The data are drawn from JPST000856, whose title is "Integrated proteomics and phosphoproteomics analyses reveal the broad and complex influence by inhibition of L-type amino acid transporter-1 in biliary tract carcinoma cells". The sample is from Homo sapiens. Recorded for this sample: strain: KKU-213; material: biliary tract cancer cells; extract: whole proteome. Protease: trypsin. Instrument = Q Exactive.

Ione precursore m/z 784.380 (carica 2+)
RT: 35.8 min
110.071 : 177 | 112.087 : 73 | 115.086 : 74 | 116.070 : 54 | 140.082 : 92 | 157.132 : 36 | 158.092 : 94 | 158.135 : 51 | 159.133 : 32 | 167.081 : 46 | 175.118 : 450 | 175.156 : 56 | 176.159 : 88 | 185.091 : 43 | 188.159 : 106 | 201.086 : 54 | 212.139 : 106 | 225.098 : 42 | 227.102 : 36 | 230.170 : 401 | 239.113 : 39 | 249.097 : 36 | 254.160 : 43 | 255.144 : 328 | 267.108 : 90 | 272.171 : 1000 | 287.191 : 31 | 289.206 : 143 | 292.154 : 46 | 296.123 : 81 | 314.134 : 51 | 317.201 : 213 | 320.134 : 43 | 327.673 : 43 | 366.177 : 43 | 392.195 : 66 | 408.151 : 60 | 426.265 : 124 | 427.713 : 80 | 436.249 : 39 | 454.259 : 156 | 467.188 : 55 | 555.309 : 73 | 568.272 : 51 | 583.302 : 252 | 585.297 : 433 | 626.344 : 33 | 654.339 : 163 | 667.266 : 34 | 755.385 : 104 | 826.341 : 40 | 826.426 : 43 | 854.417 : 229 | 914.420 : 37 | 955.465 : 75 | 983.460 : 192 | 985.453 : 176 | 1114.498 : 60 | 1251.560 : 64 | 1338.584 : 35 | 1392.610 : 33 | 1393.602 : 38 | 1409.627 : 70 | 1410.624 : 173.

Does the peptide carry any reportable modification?
Yes (a TMT 6/10/11-plex tag on the N-terminus).

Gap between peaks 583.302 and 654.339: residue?
Gap: 71.037 | Match: alanine (A) | Residue mass: 71.037

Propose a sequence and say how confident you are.
[TMT6plex]-SHEAEAEPSEPR (prob. 99%)

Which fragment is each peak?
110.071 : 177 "Imm-H" | 112.087 : 73 "Imm-R-NH3" | 115.086 : 74 "?" | 116.070 : 54 "?" | 140.082 : 92 "?" | 157.132 : 36 "?" | 158.092 : 94 "y1-NH3+" | 158.135 : 51 "?" | 159.133 : 32 "?" | 167.081 : 46 "int PS-H2O" | 175.118 : 450 "y1+" | 175.156 : 56 "?" | 176.159 : 88 "?" | 185.091 : 43 "int PS" | 188.159 : 106 "?" | 201.086 : 54 "int EA" | 212.139 : 106 "?" | 225.098 : 42 "?" | 227.102 : 36 "int EP" | 230.170 : 401 "whole tag" | 239.113 : 39 "int HE-CO" | 249.097 : 36 "int HE-H2O" | 254.160 : 43 "y2-H2O+" | 255.144 : 328 "y2-NH3+" | 267.108 : 90 "int HE" | 272.171 : 1000 "y2+" | 287.191 : 31 "?" | 289.206 : 143 "a1+" | 292.154 : 46 "?" | 296.123 : 81 "int EPS-H2O" | 314.134 : 51 "int EPS" | 317.201 : 213 "b1+" | 320.134 : 43 "?" | 327.673 : 43 "?" | 366.177 : 43 "?" | 392.195 : 66 "?" | 408.151 : 60 "?" | 426.265 : 124 "a2+" | 427.713 : 80 "b6++" | 436.249 : 39 "b2-H2O+" | 454.259 : 156 "b2+" | 467.188 : 55 "int HEAE" | 555.309 : 73 "a3+" | 568.272 : 51 "y5-NH3+" | 583.302 : 252 "b3+" | 585.297 : 433 "y5+" | 626.344 : 33 "a4+" | 654.339 : 163 "b4+" | 667.266 : 34 "?" | 755.385 : 104 "?" | 826.341 : 40 "?" | 826.426 : 43 "a6+" | 854.417 : 229 "b6+" | 914.420 : 37 "y8+" | 955.465 : 75 "a7+" | 983.460 : 192 "b7+" | 985.453 : 176 "y9+" | 1114.498 : 60 "y10+" | 1251.560 : 64 "y11+" | 1338.584 : 35 "?" | 1392.610 : 33 "?" | 1393.602 : 38 "?" | 1409.627 : 70 "?" | 1410.624 : 173 "?".

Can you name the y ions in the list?
y1, y2, y5, y8, y9, y10 and y11.

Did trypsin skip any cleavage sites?
None were missed.

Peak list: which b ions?
b1, b2, b3, b4, b6 and b7.

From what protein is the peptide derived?
Protein MANBAL (MANBAL, Q9NQG1), residues 47 to 58.